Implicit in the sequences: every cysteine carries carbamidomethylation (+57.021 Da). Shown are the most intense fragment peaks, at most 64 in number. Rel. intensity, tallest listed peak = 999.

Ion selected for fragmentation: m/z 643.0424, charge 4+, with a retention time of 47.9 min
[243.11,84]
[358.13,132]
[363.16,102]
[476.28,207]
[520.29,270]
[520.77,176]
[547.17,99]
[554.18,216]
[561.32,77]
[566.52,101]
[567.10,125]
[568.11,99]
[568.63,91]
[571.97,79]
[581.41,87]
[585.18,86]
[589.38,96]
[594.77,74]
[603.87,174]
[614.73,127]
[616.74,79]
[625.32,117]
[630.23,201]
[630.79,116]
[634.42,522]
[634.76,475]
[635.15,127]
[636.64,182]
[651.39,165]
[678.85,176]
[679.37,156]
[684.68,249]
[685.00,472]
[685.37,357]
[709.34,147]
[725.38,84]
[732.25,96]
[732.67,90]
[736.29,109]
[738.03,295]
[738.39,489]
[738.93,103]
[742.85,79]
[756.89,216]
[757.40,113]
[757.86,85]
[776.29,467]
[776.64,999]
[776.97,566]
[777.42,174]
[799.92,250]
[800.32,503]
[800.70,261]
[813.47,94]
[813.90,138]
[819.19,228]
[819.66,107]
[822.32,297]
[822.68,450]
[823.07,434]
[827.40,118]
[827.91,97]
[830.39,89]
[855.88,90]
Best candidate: NGADCPCHQLDNLSHNFLIMGR
Estimated confidence: high
PTMs: only the fixed ones
Elemental formula: C106H165N35O34S3
Precursor error: -0.6 ppm
Share of listed intensity explained: 31%
Backbone bonds with an ion: 11 of 21
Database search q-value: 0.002
Protein's organism: Mus musculus
Neutral mass: 2568.140 Da
Order not shown by the fragments: N1-G2, P6-Q9, L10-D11, L13-N16, M20-R22
Peaks accounted for: {"y19+++": 776.64, "y20+++": 800.32, "y18+++": 738.39, "b11++": 634.76, "y17+++": 685.00, "y4": 476.28, "b9++": 520.77, "y11++": 651.39, "b4": 358.13, "y6": 736.29, "y3": 363.16, "y5": 589.38, "b3": 243.11, "y10++": 594.77}

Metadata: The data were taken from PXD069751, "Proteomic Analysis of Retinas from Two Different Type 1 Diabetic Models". In terms of species, the sample is from Mus musculus. Proteins were cut into peptides with trypsin. Spectra from Orbitrap Eclipse, fragmentation method CID. The fragment scans are low resolution (about ±0.5 m/z).